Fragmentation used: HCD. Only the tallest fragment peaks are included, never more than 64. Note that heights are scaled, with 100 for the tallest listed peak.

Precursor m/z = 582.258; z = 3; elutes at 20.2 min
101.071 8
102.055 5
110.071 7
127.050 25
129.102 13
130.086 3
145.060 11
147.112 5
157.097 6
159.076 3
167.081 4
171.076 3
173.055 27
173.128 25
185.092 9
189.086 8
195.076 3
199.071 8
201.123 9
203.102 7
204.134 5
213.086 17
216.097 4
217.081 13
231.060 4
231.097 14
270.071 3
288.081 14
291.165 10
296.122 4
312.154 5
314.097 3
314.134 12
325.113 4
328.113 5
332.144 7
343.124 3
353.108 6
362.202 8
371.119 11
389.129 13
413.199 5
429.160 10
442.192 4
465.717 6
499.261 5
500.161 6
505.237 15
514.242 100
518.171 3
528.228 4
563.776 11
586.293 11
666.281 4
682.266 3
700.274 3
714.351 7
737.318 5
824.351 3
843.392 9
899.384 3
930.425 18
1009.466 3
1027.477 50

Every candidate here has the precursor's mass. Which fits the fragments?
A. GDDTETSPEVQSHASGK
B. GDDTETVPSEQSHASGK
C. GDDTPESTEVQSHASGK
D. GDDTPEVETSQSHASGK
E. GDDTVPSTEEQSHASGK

B = GDDTETVPSEQSHASGK.

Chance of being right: 99%
What each peak is: 147.112 -> y1 +K, 204.134 -> y2 +G, 291.165 -> y3 +S, 362.202 -> y4 +A, 499.261 -> y5 +H, 586.293 -> y6 +S, 714.351 -> y7 +Q, 843.392 -> y8 +E, 930.425 -> y9 +S, 465.717 -> y9++, 1027.477 -> y10 +P, 514.242 -> y10++, 563.776 -> y11++ +V, 173.055 -> b2 +GD, 288.081 -> b3 +D, 389.129 -> b4 +T, 518.171 -> b5 +E, 129.102 -> y1-H2O, 130.086 -> y1-NH3, 413.199 -> y8-H2O++, 1009.466 -> y10-H2O, 505.237 -> y10-H2O++, 270.071 -> b3-H2O, 371.119 -> b4-H2O, 500.161 -> b5-H2O, 700.274 -> b7-H2O, 145.060 -> a2, 157.097 -> internal-PS-CO, 159.076 -> internal-AS, 167.081 -> internal-PS-H2O, 173.128 -> internal-TV-CO, 185.092 -> internal-PS, 189.086 -> internal-DT-CO, 199.071 -> internal-DT-H2O, 201.123 -> internal-TV, 203.102 -> internal-TE-CO, 213.086 -> internal-TE-H2O, 216.097 -> internal-QS, 217.081 -> internal-DT, 231.060 -> internal-DD, 231.097 -> internal-TE, 296.122 -> internal-PSE-H2O, 314.134 -> internal-PSE, 332.144 -> internal-TET, 442.192 -> internal-PSEQ, 666.281 -> internal-PSEQSH, 101.071 -> immonium Q, 102.055 -> immonium E, 110.071 -> immonium H